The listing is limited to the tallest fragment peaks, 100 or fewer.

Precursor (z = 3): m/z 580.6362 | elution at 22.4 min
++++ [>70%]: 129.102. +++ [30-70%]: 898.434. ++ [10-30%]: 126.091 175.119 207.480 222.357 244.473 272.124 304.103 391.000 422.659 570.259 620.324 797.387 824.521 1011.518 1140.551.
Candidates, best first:
1. TKDGVVEITGK(ac)HEER (prob. 0.98)
Chemical formula: C73H122N22O27 | Precursor mass error: +1.0 ppm | Explained intensity: 52% | Taxon: Homo sapiens | Neutral mass: 1738.887 Da | Stretches of unproven order: T1-V5, G10-K11, H12-E14
Fragment ions: y7+ at 898.434, internal DGV at 272.124, y6+ at 797.387, y8+ at 1011.518, y9+ at 1140.551, y10++ at 620.324, Imm-K(ac)-NH3 at 126.091, y1+ at 175.119, y4+ at 570.259

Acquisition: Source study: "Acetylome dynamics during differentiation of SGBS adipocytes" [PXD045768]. Derived from Homo sapiens. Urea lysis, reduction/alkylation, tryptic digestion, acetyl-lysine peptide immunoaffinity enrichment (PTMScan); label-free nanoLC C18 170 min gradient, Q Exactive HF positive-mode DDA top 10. Recorded for this sample: strain: SGBS; material: differentiating adipocytes (cells); treatment: adipogenic differentiation; extract: acetyl-lysine immunoaffinity enriched peptides. The proteins had been digested by trypsin. The measurements were made on Q Exactive HF.